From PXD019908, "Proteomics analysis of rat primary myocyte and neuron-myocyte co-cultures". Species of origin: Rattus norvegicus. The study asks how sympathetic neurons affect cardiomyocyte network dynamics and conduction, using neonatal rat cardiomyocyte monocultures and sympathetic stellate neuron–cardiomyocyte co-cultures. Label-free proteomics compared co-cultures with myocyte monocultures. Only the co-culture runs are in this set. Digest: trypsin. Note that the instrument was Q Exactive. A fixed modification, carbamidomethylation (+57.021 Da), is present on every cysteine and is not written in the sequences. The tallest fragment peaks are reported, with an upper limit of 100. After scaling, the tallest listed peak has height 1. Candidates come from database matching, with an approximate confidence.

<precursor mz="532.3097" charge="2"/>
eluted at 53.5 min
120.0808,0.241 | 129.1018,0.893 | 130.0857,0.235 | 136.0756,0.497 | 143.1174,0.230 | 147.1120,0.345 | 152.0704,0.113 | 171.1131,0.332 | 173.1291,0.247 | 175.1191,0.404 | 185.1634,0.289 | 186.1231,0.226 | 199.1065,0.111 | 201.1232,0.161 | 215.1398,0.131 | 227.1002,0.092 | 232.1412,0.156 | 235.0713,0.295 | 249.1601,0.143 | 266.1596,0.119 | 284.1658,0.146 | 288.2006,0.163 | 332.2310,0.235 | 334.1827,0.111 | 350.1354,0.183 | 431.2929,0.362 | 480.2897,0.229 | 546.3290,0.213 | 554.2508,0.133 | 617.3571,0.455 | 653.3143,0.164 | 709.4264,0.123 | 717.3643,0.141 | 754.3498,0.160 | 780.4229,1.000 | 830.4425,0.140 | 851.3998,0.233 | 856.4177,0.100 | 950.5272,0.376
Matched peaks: y1 +K (147.11), y3 +GK (332.23), y4 +V (431.29), y5 +D (546.33), y6 +A (617.36), y7 +Y (780.42), y9 +GI (950.53), b2 +LG (171.11), y1-H2O (129.10), y1-NH3 (130.09), a2 (143.12), internal GK (186.12), internal YAD (350.14), imm. Y (136.08)
Peptide: LGIYADVGKK
Match confidence: 0.99
Other contenders: nothing close
Chemical formula: C49H82N12O14
Backbone bonds with an ion: 8 of 9